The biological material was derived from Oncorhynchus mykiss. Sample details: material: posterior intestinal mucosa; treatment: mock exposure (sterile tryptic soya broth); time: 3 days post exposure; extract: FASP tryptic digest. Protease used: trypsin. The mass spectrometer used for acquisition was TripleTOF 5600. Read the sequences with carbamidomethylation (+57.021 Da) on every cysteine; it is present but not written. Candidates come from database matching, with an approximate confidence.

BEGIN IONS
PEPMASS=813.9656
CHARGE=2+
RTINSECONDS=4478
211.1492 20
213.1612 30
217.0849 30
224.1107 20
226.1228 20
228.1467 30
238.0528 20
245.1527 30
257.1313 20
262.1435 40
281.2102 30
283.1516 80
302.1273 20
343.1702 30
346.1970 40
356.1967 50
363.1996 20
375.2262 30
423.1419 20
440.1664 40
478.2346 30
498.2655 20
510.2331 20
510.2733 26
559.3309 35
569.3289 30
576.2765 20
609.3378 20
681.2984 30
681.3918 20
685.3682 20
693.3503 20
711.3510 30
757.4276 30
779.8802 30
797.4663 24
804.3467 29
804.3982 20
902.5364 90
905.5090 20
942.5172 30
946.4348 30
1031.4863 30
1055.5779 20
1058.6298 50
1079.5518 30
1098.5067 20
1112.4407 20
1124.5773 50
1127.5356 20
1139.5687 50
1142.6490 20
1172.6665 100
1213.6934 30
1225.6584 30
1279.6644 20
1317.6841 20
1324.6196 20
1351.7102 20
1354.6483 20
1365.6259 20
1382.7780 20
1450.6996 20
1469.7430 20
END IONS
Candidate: VGAQVNGVMVLALLDK, 90%
Modifications: none | Chemical formula: C72H127N19O21S | Explained intensity: 20% | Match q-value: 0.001 | From protein: Caveolae associated protein 1 (LOC110491691, A0A060WEH2) | Location: 63-78 | Species: Oncorhynchus mykiss
Fragment annotation:
y2 262.1435
y3 375.2262
y8 902.5364
y10 1058.6298
y11 1172.6665
b4 356.1967
y13-NH3 1382.7780